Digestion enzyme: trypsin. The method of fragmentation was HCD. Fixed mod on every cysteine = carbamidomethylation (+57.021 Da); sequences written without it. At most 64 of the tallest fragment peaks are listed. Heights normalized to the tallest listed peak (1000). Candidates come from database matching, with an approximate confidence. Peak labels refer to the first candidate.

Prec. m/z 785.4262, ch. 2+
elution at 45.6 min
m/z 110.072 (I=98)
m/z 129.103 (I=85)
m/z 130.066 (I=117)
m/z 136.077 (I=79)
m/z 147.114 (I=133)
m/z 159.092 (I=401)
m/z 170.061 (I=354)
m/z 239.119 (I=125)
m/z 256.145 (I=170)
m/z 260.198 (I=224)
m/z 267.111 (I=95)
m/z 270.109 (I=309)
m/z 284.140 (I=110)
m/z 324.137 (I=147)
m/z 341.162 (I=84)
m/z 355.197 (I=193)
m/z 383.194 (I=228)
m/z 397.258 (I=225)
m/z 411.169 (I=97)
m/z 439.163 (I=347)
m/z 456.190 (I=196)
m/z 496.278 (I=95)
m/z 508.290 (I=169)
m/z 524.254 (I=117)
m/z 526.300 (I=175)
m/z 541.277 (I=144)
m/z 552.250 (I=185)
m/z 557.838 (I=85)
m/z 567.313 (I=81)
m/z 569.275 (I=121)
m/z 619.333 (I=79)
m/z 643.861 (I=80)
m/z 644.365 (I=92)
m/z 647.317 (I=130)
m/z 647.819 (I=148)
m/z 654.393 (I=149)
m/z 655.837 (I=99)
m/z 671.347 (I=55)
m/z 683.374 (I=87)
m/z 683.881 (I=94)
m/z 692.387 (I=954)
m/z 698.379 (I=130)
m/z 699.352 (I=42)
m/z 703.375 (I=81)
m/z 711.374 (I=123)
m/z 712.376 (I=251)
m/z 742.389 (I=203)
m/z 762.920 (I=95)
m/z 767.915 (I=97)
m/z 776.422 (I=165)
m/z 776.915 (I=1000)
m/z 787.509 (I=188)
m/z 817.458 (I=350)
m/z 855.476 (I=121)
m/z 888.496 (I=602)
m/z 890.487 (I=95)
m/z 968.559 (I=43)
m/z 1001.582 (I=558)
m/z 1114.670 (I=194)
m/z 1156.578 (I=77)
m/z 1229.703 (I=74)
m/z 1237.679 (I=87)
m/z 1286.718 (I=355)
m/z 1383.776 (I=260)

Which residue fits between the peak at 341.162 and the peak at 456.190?
The gap equals 115.028 and corresponds to aspartate (D), which has a residue mass of 115.027.

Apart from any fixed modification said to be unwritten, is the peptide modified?
No, none.

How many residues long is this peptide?
Residue count: 13.

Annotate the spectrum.
y(1)	147.11
y(2)	260.20
y(3)	397.26
y(4)	526.30
y(5)	654.39
y(6)	817.46
y(7)	888.50
y(8)	1001.58
y(9)	1114.67
y(9) 2+	557.84
y(10)	1229.70
y(11)	1286.72
y(11) 2+	643.86
y(12)	1383.78
y(12) 2+	692.39
b(2)	284.14
b(3)	341.16
b(4)	456.19
b(5)	569.28
b(11) 2+	655.84
b(12) 2+	712.38
y(1)-H2O	129.10
y(4)-H2O	508.29
y(12)-NH3 2+	683.88
b(10)-NH3	1156.58
b(11)-NH3 2+	647.32
b(12)-H2O 2+	703.38
a(2)	256.15
a(5)	541.28
p-H2O 2+	776.42
p-NH3 2+	776.92
internal EH	267.11
internal PGD	270.11
internal PGDI	383.19
internal PGDIL	496.28
internal PGDILA	567.31
Imm-H	110.07
Imm-Y	136.08
Imm-W	159.09
y(11) 2+ 13C	644.37
b(11)-NH3 2+ 13C	647.82

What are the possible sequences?
- WPGDILAYKEHLK: 0.99

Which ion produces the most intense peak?
The m/z 776.915 peak is p-NH3 2+, meaning the whole peptide after loss of ammonia.